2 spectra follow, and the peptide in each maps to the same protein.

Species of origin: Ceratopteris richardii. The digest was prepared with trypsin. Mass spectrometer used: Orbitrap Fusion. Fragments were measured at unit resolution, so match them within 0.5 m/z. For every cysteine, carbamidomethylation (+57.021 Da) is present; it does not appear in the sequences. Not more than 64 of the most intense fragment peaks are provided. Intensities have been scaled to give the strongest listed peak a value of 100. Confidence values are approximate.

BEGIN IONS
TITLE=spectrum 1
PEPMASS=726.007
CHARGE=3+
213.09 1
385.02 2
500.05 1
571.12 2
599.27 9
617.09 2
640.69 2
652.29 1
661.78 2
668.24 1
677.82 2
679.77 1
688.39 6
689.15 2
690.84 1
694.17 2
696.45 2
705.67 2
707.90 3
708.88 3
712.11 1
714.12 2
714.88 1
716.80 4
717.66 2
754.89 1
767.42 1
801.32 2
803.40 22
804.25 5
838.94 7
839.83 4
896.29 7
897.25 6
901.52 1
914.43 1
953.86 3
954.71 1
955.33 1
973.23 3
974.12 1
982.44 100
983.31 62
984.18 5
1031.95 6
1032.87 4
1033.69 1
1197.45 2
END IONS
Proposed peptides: {"IVGDDAPGETWHMVFSTEGK": "99%"}
Matched peaks:
y18^2	982.44
y14^2	803.40
y15^2	838.94
y16^2	896.29
y19^2	1031.95
y19^3	688.39
y17^2	953.86
b13-H2O^2	696.45

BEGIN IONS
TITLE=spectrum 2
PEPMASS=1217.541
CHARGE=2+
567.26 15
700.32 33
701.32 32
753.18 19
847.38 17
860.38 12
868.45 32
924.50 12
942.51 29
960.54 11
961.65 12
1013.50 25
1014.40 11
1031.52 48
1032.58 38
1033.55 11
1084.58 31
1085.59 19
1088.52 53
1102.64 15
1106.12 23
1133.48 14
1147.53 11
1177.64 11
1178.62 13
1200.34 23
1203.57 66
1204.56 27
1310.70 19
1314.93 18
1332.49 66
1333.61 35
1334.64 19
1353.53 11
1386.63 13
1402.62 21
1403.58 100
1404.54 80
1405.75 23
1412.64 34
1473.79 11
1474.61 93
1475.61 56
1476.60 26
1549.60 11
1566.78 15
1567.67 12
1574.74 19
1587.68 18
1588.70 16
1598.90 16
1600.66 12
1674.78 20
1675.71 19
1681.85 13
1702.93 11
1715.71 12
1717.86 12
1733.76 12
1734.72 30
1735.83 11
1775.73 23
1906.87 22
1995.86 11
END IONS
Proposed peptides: {"GIDEIMTSLAAEDGYDWQEYK": "99%"}
Matched peaks:
y11	1403.58
y12	1474.61
y11 iso1	1404.54
y9	1203.57
y10	1332.49
y12 iso1	1475.61
y8	1088.52
y7 or b10	1031.52
y10 iso1	1333.61
y6	868.45
b11-H2O	1084.58
b9-H2O	942.51
y9 iso1	1204.56
b10-H2O or y7-H2O	1013.50
y15	1775.73
y16	1906.87
y14	1674.78
y14 iso1	1675.71
y5	753.18
b11-H2O iso1	1085.59
y13	1587.68
b8	847.38
y13 iso1	1588.70
y4	567.26
b15	1566.78
b11	1102.64
y11-NH3 or b14-NH3	1386.63
b16	1681.85
b15 iso1	1567.67
b9	960.54
b18	1995.86

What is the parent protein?
Ferredoxin--NADP reductase, chloroplastic (KP509_04G111900, A0A8T2V472).

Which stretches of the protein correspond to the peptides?
IVGDDAPGETWHMVFSTEGK (112-131), GIDEIMTSLAAEDGYDWQEYK (344-364).

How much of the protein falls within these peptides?
Of 378 residues, they cover 41 (11%).